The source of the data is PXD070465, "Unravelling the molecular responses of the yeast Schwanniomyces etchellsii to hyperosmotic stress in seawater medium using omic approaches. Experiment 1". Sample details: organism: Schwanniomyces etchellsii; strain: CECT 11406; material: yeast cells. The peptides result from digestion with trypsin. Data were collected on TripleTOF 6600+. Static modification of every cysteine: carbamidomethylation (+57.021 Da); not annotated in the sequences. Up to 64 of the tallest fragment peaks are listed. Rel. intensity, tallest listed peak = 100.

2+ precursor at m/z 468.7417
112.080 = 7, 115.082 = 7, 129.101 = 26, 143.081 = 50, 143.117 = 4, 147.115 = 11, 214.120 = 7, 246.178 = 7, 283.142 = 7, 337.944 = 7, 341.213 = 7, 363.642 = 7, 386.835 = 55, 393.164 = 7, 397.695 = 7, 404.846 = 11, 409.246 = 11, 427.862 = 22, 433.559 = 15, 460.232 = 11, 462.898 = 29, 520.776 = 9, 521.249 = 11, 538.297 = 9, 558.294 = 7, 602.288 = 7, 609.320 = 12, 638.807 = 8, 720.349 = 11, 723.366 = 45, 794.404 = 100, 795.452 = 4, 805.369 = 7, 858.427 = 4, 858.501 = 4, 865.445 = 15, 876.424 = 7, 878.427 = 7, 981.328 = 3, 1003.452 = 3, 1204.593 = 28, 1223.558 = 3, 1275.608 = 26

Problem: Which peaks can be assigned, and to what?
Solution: 147.115 [y_1] | 246.178 [y_2] | 409.246 [y_3] | 538.297 [y_4] | 609.320 [y_5] | 723.366 [y_6] | 794.404 [y_7] | 865.445 [y_8] | 143.081 [b_2] | 214.120 [b_3] | 129.101 [y_1-H2O] | 460.232 [precursor-NH3++]

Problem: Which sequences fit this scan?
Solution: AAANAEYVK (0.99)

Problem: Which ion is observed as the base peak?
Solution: m/z 794.404: y_7, the last 7 residues (ANAEYVK), charge 1+.

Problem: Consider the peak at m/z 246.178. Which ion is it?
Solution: m/z 246.178 is due to y_2, that is, the last 2 residues (VK), charge 1+.

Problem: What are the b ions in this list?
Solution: b2 and b3.